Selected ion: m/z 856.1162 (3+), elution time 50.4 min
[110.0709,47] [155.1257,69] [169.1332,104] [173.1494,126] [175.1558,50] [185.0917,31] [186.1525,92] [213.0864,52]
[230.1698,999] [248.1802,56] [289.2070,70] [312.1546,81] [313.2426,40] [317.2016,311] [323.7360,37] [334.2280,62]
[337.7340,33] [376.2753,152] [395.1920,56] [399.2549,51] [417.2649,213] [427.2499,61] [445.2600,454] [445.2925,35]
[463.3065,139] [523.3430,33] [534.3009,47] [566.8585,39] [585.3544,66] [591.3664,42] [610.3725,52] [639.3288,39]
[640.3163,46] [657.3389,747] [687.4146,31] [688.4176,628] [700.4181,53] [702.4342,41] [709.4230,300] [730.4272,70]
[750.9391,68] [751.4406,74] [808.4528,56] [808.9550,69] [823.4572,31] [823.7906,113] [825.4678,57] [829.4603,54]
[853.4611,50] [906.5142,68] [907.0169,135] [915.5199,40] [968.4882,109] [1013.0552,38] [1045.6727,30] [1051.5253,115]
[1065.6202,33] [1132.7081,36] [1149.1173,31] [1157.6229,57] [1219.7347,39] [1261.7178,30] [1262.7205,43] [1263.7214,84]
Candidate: [+229.1629]-SQPDPVDT[+79.9663]PTSSK[+229.1629]PQSK[+229.1629]
Confidence in the match: 0.98
Precursor mass error: -1.1 ppm
Matched intensity: 78%
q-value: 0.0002
Taxon: Homo sapiens
Observed mass: 2565.327 Da
Stretches of unproven order: P3-D4, P5-V6, P9-T10
Interpreted peaks: {"int. PD-CO": 185.0917, "int. PD": 213.0864, "whole tag": 230.1698, "a1": 289.2070, "int. DPV": 312.1546, "b1": 317.2016, "y1": 376.2753, "a2": 417.2649, "b2-H2O": 427.2499, "b2": 445.2600, "y2-H2O": 445.2925, "y2": 463.3065, "y5++": 523.3430, "y6++": 566.8585, "y3": 591.3664, "y7++": 610.3725, "b4-H2O": 639.3288, "b4-NH3": 640.3163, "b4": 657.3389, "y4": 688.4176, "y9-H2O++": 700.4181, "y9++": 709.4230, "int. PTSSK[+229.1629]": 730.4272, "y10-H3PO4++": 750.9391, "y10-H3PO4++ 13C": 751.4406, "y11-H3PO4++": 808.4528, "y11-H3PO4++ 13C": 808.9550, "parent-H3PO4+++": 823.4572, "a6": 825.4678, "b6": 853.4611, "y13-H3PO4++": 906.5142, "y13-H3PO4++ 13C": 907.0169, "b7": 968.4882, "y5": 1045.6727, "b8-H3PO4": 1051.5253, "y6": 1132.7081, "y7": 1219.7347}

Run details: The biological source of the sample is Homo sapiens. Conditions of this sample: strain: HuCCT1; material: biliary tract cancer cells; extract: IMAC phosphopeptide enrichment. The digesting enzyme was trypsin. Acquisition instrument: Q Exactive.